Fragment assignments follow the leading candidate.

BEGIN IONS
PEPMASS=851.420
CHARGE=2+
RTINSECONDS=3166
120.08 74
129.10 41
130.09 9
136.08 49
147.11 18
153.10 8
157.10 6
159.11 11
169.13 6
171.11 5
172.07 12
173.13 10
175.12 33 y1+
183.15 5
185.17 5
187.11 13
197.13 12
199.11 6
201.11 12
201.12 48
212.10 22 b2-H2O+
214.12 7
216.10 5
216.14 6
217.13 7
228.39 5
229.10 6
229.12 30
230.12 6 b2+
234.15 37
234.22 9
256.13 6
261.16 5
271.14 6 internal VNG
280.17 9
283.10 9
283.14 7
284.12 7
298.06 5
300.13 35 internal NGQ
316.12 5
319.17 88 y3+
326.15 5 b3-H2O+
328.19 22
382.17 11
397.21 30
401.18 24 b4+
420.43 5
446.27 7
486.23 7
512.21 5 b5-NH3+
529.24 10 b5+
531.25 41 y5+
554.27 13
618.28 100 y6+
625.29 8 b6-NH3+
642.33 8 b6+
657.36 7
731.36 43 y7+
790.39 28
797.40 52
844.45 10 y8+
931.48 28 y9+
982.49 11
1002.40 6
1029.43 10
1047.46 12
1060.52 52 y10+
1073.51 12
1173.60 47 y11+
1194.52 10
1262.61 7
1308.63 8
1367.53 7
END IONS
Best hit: (carb)-SVNGQIESLISPDGSR, secure
PTMs: carbamylation on the N-terminus
Elemental formula: C69H116N22O28
Intensity explained: 42%
Bond coverage: 11 of 15
Source protein: Collagen alpha-1(III) chain (COL3A1, P02461)
Protein positions: 1240-1255

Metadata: Sample source (organism): Homo sapiens. Sample conditions: material: lung tissue; clinical group: lung squamous cell carcinoma tumor; method: label-free LC-MS/MS, Q Exactive, basic reversed-phase fractionation; fraction: bRPLC fraction 04. Cleaved with trypsin. How were the ions fragmented? By HCD.